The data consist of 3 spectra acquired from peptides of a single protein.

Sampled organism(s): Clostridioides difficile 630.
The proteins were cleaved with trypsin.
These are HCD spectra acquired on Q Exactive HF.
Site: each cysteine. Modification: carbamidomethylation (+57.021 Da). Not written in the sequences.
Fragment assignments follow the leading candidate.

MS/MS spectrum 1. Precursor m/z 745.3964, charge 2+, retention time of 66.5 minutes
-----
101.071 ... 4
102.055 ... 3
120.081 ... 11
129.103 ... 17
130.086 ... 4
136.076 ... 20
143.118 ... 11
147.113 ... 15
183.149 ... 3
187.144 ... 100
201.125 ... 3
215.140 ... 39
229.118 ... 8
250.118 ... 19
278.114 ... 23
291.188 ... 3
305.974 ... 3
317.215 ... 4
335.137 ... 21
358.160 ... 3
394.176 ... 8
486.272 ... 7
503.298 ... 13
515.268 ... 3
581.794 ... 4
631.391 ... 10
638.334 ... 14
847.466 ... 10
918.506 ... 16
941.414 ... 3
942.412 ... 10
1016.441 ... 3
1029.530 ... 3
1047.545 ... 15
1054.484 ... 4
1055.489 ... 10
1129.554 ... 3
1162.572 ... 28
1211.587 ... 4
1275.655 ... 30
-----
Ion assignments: 147.113 y1 +K; 317.215 y3 +GI; 503.298 y4 +W; 631.391 y5 +K; 847.466 y7 +TD; 918.506 y8 +A; 1047.545 y9 +E; 1162.572 y10 +D; 581.794 y10++; 1275.655 y11 +L; 638.334 y11++; 215.140 b2 +TI; 129.103 y1-H2O; 130.086 y1-NH3; 486.272 y4-NH3; 1029.530 y9-H2O; 515.268 y9-H2O++; 187.144 a2; 201.125 int LD-CO; 229.118 int LD; 358.160 int LDE; 102.055 imm(E)
Leading candidate: TILDEATDKWGIK
ID confidence: confident, 99%
Other candidates: none close

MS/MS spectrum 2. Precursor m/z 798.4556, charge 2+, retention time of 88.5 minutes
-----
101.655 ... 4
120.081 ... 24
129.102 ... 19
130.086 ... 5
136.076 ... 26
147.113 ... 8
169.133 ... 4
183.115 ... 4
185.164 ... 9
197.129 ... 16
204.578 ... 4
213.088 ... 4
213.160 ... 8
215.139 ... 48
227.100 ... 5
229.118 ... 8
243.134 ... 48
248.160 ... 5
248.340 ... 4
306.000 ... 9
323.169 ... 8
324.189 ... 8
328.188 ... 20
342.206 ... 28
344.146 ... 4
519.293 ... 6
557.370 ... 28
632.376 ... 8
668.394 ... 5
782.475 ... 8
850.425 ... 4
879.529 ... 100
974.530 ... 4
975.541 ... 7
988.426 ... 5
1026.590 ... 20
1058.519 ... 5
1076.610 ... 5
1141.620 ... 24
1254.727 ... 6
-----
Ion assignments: 147.113 y1 +K; 248.160 y2 +T; 557.370 y5 +PVI; 782.475 y7 +PQ; 879.529 y8 +P; 1026.590 y9 +F; 1141.620 y10 +D; 1254.727 y11 +I; 243.134 b2 +EI; 342.206 b3 +V; 129.102 y1-H2O; 130.086 y1-NH3; 668.394 y6-NH3; 324.189 b3-H2O; 215.139 a2; 169.133 int PV-CO; 185.164 int IV-CO; 197.129 int PV; 213.160 int IV; 229.118 int ID; 323.169 int PPQ; 328.188 int VID; 519.293 int PPQPV; 632.376 int PPQPVI; 120.081 imm(F)
Leading candidate: EIVIDFPPQPVITK
ID confidence: confident, 99%
Other candidates: none close

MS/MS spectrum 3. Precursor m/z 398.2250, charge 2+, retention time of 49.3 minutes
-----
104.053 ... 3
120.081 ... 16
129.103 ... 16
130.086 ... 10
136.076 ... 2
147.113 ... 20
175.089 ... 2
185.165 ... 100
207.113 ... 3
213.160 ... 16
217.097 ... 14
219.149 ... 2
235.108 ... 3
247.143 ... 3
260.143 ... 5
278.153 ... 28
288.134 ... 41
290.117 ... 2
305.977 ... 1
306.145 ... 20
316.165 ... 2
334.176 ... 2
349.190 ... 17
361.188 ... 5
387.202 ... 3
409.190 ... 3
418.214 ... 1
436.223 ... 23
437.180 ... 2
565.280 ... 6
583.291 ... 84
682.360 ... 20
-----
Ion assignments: 147.113 y1 +K; 278.153 y2 +M; 349.190 y3 +A; 436.223 y4 +S; 583.291 y5 +F; 682.360 y6 +V; 213.160 b2 +LV; 129.103 y1-H2O; 130.086 y1-NH3; 260.143 y2-H2O; 418.214 y4-H2O; 565.280 y5-H2O; 185.165 a2; 207.113 int FS-CO; 217.097 int FS-H2O; 219.149 int VF-CO; 235.108 int FS; 247.143 int VF; 288.134 int FSA-H2O; 290.117 int SAM; 306.145 int FSA; 316.165 int VFS-H2O; 334.176 int VFS; 104.053 imm(M); 120.081 imm(F)
Leading candidate: LVFSAMK
ID confidence: confident, 99%
Other candidates: none close

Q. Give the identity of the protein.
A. Band 7 domain-containing protein (CD630_08810, Q18A72).

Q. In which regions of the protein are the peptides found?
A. EIVIDFPPQPVITK (66-79), TILDEATDKWGIK (144-156), LVFSAMK (271-277).

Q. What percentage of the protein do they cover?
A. Sequence coverage: 34/347 residues, 10%.